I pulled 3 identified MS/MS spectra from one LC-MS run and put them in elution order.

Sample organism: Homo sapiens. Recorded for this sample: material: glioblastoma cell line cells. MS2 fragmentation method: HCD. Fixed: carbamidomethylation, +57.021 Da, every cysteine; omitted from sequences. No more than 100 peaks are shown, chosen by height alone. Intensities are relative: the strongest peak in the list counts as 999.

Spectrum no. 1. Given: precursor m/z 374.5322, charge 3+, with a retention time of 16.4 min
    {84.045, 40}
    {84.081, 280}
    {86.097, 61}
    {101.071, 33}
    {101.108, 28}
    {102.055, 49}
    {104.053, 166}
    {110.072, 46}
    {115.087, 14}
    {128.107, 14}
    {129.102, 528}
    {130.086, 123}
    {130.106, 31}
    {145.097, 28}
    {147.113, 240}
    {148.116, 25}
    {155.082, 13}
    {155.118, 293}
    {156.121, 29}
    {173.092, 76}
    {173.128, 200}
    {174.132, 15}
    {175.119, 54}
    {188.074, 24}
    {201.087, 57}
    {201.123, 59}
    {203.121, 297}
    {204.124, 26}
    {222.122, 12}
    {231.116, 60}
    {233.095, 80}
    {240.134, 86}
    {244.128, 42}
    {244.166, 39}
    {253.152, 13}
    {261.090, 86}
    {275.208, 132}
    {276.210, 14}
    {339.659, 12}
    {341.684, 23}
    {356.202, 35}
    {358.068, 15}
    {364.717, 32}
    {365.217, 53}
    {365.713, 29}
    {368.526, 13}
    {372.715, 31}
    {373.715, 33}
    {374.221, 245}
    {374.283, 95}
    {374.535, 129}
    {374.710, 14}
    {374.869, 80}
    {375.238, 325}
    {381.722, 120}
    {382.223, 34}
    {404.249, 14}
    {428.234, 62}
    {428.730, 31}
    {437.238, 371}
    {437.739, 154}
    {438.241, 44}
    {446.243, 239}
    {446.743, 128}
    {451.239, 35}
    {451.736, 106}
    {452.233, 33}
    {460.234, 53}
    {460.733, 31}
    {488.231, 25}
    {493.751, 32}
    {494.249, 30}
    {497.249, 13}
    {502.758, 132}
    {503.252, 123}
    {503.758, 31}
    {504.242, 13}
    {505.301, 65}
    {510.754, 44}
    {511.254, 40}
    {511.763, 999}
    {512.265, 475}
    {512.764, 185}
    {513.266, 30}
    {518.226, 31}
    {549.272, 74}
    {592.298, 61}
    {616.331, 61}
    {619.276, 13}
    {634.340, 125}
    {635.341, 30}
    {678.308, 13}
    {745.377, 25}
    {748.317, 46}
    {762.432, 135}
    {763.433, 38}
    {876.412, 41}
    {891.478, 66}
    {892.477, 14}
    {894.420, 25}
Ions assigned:
y1 147.113
y2 275.208
y3 404.249
y4 505.301
y4++ 253.152
y5 634.340
y6 762.432
y6++ 381.722
y7 891.478
y7++ 446.243
y8++ 511.763
b2 231.116
y1-H2O 129.102
y1-NH3 130.086
y5-H2O 616.331
y6-H2O++ 372.715
y7-H2O++ 437.238
y8-H2O++ 502.758
y8-NH3++ 503.252
a2 203.121
p+++ 374.535
internal-ME-CO 233.095
internal-ME 261.090
internal-MEKE 518.226
imm(E-H2O) 84.045
imm(K-NH3) 84.081
imm(K) 101.108
imm(E) 102.055
imm(M) 104.053
y1-H2O 13C 130.106
y1 13C 148.116
a2 13C 204.124
y2 13C 276.210
p+++ 13C 374.869
y6++ 13C 382.223
y7-H2O++ 13C 437.739
y7-H2O++ 13C2 438.241
y7++ 13C 446.743
y8-NH3++ 13C 503.758
y8++ 13C 512.265
y8++ 13C2 512.764
y8++ 13C3 513.266
y5 13C 635.341
y6 13C 763.433
y7 13C 892.477
Best candidate: VMEKETEKK
Certainty: 0.90
PTMs: none
Matched intensity: 67%
Taxon: Homo sapiens

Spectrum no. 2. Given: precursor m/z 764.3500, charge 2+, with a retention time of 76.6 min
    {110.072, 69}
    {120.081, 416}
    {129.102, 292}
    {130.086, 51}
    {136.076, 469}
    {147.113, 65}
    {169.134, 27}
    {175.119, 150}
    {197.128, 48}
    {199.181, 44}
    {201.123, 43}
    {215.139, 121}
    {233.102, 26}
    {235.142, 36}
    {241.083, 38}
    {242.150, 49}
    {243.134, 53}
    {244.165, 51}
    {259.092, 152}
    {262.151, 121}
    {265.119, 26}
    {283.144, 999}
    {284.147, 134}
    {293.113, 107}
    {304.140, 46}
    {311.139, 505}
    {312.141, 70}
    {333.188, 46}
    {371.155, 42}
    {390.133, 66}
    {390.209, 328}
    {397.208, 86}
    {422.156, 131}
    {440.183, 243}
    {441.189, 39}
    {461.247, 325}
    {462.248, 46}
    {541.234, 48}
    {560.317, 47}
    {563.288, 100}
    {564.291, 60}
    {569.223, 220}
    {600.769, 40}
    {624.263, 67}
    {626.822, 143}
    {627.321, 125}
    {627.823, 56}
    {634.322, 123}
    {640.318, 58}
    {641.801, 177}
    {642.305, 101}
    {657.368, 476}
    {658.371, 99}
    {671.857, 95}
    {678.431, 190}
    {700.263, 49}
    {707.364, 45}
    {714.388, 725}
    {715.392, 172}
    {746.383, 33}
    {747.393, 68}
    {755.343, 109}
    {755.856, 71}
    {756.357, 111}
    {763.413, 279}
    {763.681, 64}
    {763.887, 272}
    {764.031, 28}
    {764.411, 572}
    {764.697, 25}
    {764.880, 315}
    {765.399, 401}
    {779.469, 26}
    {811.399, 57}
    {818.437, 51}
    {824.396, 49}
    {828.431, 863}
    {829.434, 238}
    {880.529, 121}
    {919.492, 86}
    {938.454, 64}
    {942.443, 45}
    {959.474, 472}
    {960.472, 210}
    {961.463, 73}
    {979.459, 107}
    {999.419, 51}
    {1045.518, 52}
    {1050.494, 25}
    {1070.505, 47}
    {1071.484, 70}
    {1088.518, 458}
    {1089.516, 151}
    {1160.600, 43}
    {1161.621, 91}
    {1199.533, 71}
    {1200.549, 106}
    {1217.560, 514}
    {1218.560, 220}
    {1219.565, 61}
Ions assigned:
y1 175.119
y2 262.151
y3 333.188
y4 390.209
y5 461.247
y6 560.317
y7 657.368
y8 714.388
y9 828.431
y10 959.474
y11 1088.518
y12 1217.560
b2 311.139
b3 440.183
b4 569.223
b5 700.263
y9-NH3 811.399
y10-NH3 942.443
y11-H2O 1070.505
y11-NH3 1071.484
y12-NH3++ 600.769
a2 283.144
p-H2O++ 755.343
internal-PV-CO 169.134
internal-PV 197.128
internal-EQ[+0.9840]-H2O 241.083
internal-EQ[+0.9840] 259.092
internal-YE-CO 265.119
internal-YE 293.113
internal-EQ[+0.9840]M 390.133
internal-YEQ[+0.9840] 422.156
imm(F) 120.081
imm(Y) 136.076
a2 13C 284.147
b2 13C 312.141
b3 13C 441.189
y5 13C 462.248
y7 13C 658.371
y8 13C 715.392
y9 13C 829.434
y10 13C 960.472
y11 13C 1089.516
y12 13C 1218.560
y12 13C2 1219.565
Best candidate: FYEQ[+0.9840]MNGPVAGASR
Certainty: 0.99
PTMs: deamidation on Q4
Matched intensity: 63%
Taxon: Homo sapiens

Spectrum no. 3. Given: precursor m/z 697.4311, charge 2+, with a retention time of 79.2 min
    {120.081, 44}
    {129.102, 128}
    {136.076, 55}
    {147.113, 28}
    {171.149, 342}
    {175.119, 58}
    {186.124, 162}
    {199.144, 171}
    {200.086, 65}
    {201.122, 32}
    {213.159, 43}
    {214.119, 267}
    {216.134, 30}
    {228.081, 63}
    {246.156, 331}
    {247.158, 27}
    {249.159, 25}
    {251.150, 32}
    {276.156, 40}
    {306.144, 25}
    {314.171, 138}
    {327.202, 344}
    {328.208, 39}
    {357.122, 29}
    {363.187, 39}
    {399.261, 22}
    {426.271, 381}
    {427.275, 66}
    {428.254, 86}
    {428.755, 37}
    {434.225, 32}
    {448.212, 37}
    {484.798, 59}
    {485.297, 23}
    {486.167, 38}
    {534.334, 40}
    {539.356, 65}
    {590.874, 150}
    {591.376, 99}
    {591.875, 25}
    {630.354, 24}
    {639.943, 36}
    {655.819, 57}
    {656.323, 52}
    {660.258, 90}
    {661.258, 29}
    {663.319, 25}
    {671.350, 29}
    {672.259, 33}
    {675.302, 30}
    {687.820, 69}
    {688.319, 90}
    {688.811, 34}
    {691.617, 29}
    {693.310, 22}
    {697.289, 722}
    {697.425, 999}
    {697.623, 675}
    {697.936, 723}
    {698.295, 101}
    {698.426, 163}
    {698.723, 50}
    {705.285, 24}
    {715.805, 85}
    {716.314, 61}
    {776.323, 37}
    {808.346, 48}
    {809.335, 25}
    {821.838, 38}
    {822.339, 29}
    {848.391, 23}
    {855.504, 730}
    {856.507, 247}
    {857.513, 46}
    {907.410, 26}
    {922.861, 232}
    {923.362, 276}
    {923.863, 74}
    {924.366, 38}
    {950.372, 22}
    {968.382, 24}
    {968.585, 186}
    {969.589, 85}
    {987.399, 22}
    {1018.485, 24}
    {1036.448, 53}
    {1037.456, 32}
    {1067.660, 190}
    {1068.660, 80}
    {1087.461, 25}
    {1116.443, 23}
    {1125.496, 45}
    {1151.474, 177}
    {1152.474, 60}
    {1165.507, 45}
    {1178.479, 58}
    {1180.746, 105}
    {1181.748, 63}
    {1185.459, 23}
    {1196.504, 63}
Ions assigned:
y1 175.119
y2 246.156
y6 630.354
y8 855.504
y8++ 428.254
y9 968.585
y9++ 484.798
y10 1067.660
y10++ 534.334
y11 1180.746
y11++ 590.874
b2 214.119
b3 327.202
b4 426.271
b5 539.356
a2 186.124
internal-VT 201.122
internal-VI 213.159
internal-KS 216.134
y2 13C 247.158
b3 13C 328.208
b4 13C 427.275
y8++ 13C 428.755
y9++ 13C 485.297
y11++ 13C 591.376
y11++ 13C2 591.875
y8 13C 856.507
y8 13C2 857.513
y9 13C 969.589
y10 13C 1068.660
y11 13C 1181.748
Best candidate: NVIVIPKSVTPAR
Certainty: 0.99
PTMs: none
Matched intensity: 37%
Taxon: Homo sapiens